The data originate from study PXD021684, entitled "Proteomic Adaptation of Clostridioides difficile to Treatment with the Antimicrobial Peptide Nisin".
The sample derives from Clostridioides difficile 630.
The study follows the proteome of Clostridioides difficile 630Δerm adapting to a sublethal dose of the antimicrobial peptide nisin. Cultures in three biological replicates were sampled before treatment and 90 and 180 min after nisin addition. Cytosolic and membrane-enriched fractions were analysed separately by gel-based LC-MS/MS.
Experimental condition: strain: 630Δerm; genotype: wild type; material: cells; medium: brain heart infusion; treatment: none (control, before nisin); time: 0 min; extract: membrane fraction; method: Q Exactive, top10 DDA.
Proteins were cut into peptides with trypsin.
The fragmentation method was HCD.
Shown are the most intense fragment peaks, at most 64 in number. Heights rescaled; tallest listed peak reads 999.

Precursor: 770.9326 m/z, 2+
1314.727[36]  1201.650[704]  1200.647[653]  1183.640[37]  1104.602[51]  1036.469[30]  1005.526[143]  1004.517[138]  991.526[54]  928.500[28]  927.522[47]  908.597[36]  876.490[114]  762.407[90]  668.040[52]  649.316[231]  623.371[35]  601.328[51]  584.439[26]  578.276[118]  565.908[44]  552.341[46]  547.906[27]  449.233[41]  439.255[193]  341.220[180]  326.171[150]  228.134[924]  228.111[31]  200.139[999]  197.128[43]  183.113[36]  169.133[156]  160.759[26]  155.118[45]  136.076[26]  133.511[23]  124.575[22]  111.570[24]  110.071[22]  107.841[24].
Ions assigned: 449.23 y4, 578.28 y5, 649.32 y6, 762.41 y7, 1004.52 y9, 1200.65 y11, 228.13 b2, 341.22 b3, 1183.64 y11-NH3, 200.14 a2, 169.13 int PV-CO, 197.13 int PV, 326.17 int PVE, 439.26 int IPVE, 552.34 int PVELI, 623.37 int PVELIA, 1005.53 y9 iso1, 1201.65 y11 iso1
Suggested sequence: NIIPVELIAENTSK
ID confidence: high
Lower-ranked matches: n/a
Modifications: none | Elemental formula: C68H117N17O23 | Cleavages seen: 7 of 13 | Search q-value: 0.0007 | Source protein: Membrane protein (CD630_23370, Q185L0) | Residues: 93-106 | Protein's organism: Clostridioides difficile